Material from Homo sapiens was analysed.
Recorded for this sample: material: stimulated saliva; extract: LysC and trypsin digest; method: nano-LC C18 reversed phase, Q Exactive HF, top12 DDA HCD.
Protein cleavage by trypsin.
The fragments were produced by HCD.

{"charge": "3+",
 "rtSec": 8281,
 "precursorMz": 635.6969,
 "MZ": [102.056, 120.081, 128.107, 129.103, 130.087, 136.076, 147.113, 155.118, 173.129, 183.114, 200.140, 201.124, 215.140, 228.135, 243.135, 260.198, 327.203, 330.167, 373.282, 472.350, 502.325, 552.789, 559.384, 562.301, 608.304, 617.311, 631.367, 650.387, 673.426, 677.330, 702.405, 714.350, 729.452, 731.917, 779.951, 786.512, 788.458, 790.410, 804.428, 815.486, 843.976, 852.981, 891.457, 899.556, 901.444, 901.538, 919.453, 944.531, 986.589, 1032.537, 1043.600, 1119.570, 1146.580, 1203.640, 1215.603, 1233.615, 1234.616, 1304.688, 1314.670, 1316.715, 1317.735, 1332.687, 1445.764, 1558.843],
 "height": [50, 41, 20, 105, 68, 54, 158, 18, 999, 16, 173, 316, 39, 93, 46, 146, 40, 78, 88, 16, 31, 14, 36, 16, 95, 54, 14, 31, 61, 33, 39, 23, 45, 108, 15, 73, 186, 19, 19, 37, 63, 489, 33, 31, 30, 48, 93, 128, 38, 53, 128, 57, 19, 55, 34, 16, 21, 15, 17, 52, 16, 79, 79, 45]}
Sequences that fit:
1. SLELYRELDLNSVLLK | 99%
Error: +3.7 ppm
Intensity explained: 71%
Protein: Ribonuclease T2 (RNASET2, O00584)
Location: 138-153
Protein's organism: Homo sapiens
Neutral mass: 1904.069 Da
Residues whose order the peaks leave open: S1-L2, R6-E7
Annotation: {"y1": 147.113, "y2": 260.198, "y3": 373.282, "y4": 472.350, "y5": 559.384, "y6": 673.426, "y7": 786.512, "y8": 901.538, "y11++": 650.387, "y12++": 731.917, "y13++": 788.458, "y14++": 852.981, "b2": 201.124, "b3": 330.167, "b7": 891.457, "b9": 1119.570, "y1-H2O": 129.103, "y1-NH3": 130.087, "y13-NH3++": 779.951, "y14-H2O++": 843.976, "b2-H2O": 183.114, "a2": 173.129, "int LN-CO": 200.140, "int LE-CO": 215.140, "int LN": 228.135, "int LE": 243.135, "int ELYR": 562.301, "immonium E": 102.056, "immonium Y": 136.076}